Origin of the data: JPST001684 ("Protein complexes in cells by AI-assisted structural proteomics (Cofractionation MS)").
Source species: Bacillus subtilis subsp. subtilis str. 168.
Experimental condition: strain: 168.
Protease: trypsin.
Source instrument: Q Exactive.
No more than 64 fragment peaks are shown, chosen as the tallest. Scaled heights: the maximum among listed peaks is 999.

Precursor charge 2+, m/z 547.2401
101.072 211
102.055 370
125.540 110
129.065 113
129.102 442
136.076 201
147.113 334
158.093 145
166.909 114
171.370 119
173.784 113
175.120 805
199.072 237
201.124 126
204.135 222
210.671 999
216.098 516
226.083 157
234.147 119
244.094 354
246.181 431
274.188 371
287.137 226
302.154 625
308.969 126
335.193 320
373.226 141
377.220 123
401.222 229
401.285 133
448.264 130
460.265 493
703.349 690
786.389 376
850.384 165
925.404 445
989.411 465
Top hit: NEM[Oxidation]NEWVR
P(correct): 99%
Modified residues: oxidation on M3
Monoisotopic mass: 1092.4658 Da
Precursor error: -0.2 ppm
Protein match: Asparagine synthetase [glutamine-hydrolyzing] 1 (asnB, P54420)
Position in protein: 557-564
Observed mass: 1092.466 Da
Residues the ladder does not order: N1-E2, N4-E5
Peak annotations:
| m/z | ion |
|---|---|
| 175.120 | y1 |
| 703.349 | y5 |
| 216.098 | a2 |
| 460.265 | y3 |
| 786.389 | y6-CH4SO |
| 274.188 | y2 |
| 102.055 | imm(E) |
| 244.094 | b2 |
| 850.384 | y6 |
| 226.083 | b2-H2O |
| 158.093 | y1-NH3 |